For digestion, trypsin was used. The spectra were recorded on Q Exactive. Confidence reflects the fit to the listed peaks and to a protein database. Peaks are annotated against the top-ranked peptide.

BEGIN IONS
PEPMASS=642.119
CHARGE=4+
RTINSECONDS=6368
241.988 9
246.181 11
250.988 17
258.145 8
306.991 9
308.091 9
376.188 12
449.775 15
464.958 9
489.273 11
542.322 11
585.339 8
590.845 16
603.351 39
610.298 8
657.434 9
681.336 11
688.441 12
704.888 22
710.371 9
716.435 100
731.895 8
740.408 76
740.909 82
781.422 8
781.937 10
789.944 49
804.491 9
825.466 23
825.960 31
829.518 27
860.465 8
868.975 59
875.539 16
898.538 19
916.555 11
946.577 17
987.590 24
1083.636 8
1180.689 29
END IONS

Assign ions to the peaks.
y(2)	246.18
SAV internal	258.15
FLD internal	376.19
b(8)-18(2+)	449.78
FLDL internal	489.27
y(10)(2+)	542.32
b(5)-18	585.34
y(11)(2+)	590.85
b(5)	603.35
y(6)	657.43
a(6)	688.44
y(13)(2+)	704.89
b(6)	716.44
y(14)-17(2+)	731.90
y(14)(2+)	740.41
y(14)(2+) iso1	740.91
y(15)-17(2+)	781.42
y(15)(2+)	789.94
y(7)	804.49
y(16)(2+)	825.47
b(7)	829.52
y(17)-17(2+)	860.47
y(17)(2+)	868.98
y(8)	875.54
b(8)-18	898.54
b(8)	916.56
y(9)	946.58
b(9)	987.59
y(10)	1083.64
y(11)	1180.69

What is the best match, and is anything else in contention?
KVFLDLLSAVANNPHAAFGLQLVK (0.99)

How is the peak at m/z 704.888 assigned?
mz=704.888; ion=y(13)(2+); description=the last 13 residues (NNPHAAFGLQLVK), charge 2+